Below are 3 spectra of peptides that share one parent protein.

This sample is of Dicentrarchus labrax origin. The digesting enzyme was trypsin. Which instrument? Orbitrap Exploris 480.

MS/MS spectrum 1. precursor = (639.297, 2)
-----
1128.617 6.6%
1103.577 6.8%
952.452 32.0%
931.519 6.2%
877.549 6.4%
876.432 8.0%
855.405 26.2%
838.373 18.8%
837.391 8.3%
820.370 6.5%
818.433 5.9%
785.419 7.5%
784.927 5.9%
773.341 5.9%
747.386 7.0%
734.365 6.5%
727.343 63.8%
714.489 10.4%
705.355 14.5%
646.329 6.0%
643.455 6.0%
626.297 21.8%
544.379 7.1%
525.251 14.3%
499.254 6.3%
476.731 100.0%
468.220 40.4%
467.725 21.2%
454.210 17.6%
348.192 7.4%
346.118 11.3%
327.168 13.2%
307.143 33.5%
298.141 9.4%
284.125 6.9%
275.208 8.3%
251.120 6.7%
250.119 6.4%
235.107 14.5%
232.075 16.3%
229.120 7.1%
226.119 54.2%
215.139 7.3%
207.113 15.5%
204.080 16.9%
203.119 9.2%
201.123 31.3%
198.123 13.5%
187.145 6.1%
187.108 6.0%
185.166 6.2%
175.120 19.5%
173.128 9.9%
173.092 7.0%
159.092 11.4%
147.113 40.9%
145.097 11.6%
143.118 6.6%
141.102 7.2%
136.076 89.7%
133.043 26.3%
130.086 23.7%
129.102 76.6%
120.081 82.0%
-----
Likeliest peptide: [-17.0265]-QDVPQTTAFC[+57.0215]K - very strong
What each peak is:
147.113 → y1 +K
307.143 → y2 +C[+57.0215]
454.210 → y3 +F
525.251 → y4 +A
626.297 → y5 +T
727.343 → y6 +T
855.405 → y7 +Q
952.452 → y8 +P
476.731 → y8++
129.102 → y1-H2O
130.086 → y1-NH3
837.391 → y7-H2O
838.373 → y7-NH3
467.725 → y8-H2O++
468.220 → y8-NH3++
298.141 → a3
145.097 → internal TA-CO
173.092 → internal TA
198.123 → internal PQ-CO
226.119 → internal PQ
327.168 → internal PQT
499.254 → internal PQTTA
120.081 → imm. F
133.043 → imm. C(cam)

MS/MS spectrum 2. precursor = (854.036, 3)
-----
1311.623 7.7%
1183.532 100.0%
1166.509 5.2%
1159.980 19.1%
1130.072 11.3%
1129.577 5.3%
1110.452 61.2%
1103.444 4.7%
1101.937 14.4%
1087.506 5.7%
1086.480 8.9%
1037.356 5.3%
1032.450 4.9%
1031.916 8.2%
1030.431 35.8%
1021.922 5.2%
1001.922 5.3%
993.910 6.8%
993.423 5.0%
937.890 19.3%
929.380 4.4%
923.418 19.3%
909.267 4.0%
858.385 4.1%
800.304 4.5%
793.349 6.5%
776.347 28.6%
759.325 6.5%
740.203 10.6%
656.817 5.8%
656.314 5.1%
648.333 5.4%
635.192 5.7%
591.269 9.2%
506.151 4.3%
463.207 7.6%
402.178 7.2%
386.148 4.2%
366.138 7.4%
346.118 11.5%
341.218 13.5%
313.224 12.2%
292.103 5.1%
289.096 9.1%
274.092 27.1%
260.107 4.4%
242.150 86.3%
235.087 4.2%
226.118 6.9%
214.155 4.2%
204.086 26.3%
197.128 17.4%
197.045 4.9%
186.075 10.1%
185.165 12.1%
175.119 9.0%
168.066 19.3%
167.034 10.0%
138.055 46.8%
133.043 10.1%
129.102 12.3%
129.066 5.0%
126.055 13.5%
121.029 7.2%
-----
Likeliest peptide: GALVC[+57.0215]GQC[+57.0215]EC[+57.0215]NKPYFGQQC[+57.0215]QR - very strong
What each peak is:
175.119 → y1 +R
463.207 → y3 +C[+57.0215]Q
591.269 → y4 +Q
776.347 → y6 +GQ
923.418 → y7 +F
1086.480 → y8 +Y
1183.532 → y9 +P
1311.623 → y10 +K
656.314 → y10++
793.349 → y12++ +C[+57.0215]N
937.890 → y14++ +C[+57.0215]E
1001.922 → y15++ +Q
1030.431 → y16++ +G
1110.452 → y17++ +C[+57.0215]
1159.980 → y18++ +V
129.066 → b2 +GA
242.150 → b3 +L
341.218 → b4 +V
759.325 → y6-NH3
1166.509 → y9-NH3
929.380 → y14-NH3++
1021.922 → y16-NH3++
1101.937 → y17-NH3++
214.155 → a3
313.224 → a4
260.107 → internal VC[+57.0215]
289.096 → internal QC[+57.0215]
346.118 → internal C[+57.0215]GQ
506.151 → internal C[+57.0215]GQC[+57.0215]
133.043 → imm. C(cam)
656.817 → y10++ isotope

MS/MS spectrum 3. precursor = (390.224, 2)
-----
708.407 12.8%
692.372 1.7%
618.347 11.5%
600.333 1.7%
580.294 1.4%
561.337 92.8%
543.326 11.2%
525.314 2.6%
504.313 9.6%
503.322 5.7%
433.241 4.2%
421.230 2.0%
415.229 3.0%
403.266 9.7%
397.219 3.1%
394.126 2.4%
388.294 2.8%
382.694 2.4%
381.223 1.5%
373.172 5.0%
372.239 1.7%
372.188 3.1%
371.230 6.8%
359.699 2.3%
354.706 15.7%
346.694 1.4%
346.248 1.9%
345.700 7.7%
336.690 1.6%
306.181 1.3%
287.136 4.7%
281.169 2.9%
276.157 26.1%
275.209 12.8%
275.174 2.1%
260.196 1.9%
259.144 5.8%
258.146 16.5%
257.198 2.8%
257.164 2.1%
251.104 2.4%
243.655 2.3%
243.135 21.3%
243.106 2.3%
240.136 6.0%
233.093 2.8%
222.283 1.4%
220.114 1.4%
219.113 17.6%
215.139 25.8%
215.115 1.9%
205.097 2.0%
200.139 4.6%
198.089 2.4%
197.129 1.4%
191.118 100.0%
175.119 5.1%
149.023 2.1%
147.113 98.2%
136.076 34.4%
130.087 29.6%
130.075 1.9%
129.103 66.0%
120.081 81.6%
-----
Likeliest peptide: AFGTGAKK - very strong
What each peak is:
147.113 → y1 +K
275.209 → y2 +K
346.248 → y3 +A
403.266 → y4 +G
504.313 → y5 +T
561.337 → y6 +G
281.169 → y6++
708.407 → y7 +F
354.706 → y7++
219.113 → b2 +AF
129.103 → y1-H2O
130.087 → y1-NH3
257.198 → y2-H2O
243.655 → y5-H2O++
543.326 → y6-H2O
345.700 → y7-H2O++
191.118 → a2
381.223 → parent-H2O++
200.139 → internal AK
205.097 → internal FG
257.164 → internal GAK
287.136 → internal GTGA
120.081 → imm. F

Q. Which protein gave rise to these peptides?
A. Integrin beta subunit tail domain-containing protein (LOC127367762, A0A8C4GLZ1).

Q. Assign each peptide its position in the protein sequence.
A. GALVCGQCECNKPYFGQQCQR (220-240), AFGTGAKK (387-394), QDVPQTTAFCK (413-423).

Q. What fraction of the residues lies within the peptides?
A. That is 40 of 457 residues, so 9%.